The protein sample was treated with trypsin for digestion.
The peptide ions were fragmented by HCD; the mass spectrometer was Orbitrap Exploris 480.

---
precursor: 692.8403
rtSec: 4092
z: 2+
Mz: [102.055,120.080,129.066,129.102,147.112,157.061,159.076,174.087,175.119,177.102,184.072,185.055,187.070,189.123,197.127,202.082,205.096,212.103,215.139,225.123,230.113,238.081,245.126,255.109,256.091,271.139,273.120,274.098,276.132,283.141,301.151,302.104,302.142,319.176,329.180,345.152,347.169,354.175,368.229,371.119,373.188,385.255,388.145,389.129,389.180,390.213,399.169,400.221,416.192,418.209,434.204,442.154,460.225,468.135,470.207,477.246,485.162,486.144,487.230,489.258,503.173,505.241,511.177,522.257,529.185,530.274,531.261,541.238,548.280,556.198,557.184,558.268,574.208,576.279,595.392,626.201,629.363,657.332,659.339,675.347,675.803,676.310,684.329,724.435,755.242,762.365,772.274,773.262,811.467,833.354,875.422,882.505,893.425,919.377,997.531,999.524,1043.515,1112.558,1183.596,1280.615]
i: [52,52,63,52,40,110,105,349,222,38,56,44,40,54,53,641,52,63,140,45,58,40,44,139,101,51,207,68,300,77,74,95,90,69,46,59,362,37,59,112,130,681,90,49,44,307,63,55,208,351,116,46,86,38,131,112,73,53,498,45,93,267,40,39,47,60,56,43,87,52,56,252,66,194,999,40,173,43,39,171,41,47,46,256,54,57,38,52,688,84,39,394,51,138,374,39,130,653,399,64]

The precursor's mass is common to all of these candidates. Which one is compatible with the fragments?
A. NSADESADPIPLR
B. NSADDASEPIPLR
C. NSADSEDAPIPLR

B
How many b and y ions match? 9 for A, 14 for B and 9 for C.

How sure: high
Identified fragments: 102.055 is imm E; 159.076 is int(SA); 174.087 is a2; 175.119 is y1; 184.072 is b2-H2O; 185.055 is b2-NH3; 187.070 is int(AD); 202.082 is b2; 245.126 is a3; 255.109 is b3-H2O; 256.091 is b3-NH3; 273.120 is b3; 368.229 is y3-NH3; 371.119 is b4-NH3; 385.255 is y3; 388.145 is b4; 389.129 is int(SADD); 485.162 is b5-H2O; 486.144 is b5-NH3; 503.173 is b5; 556.198 is b6-H2O; 557.184 is b6-NH3; 574.208 is b6; 595.392 is y5; 684.329 is prec-NH3^2+; 724.435 is y6; 772.274 is b8-H2O; 773.262 is b8-NH3; 811.467 is y7; 882.505 is y8; 997.531 is y9; 1112.558 is y10; 1183.596 is y11